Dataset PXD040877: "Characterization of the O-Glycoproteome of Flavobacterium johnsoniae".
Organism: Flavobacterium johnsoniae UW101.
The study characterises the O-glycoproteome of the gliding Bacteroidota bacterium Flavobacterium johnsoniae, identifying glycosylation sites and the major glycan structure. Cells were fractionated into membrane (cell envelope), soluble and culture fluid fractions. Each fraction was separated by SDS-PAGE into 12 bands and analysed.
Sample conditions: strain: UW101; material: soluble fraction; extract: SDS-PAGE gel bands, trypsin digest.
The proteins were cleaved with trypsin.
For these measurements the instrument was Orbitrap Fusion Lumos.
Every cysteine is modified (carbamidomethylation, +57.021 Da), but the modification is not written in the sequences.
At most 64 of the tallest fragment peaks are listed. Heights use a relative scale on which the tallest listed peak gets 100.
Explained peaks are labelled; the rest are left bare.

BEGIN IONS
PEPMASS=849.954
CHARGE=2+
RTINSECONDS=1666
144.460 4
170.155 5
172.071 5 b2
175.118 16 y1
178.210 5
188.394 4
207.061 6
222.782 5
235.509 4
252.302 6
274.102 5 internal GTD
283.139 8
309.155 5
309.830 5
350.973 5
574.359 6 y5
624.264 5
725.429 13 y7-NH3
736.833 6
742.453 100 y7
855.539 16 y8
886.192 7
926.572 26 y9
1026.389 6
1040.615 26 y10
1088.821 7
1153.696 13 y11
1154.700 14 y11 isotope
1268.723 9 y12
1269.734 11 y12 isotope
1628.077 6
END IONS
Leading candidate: GNTGTDLNAIPAASIKR - secure, 99%
Intensity explained: 72%; Protein match: TonB-dependent receptor (Fjoh_2466, A5FH32); Location: 197-213; Organism: Flavobacterium johnsoniae; Neutral mass: 1697.893 Da; Stretches of unproven order: G1-N2, T3-T5, P11-A12, A13-K16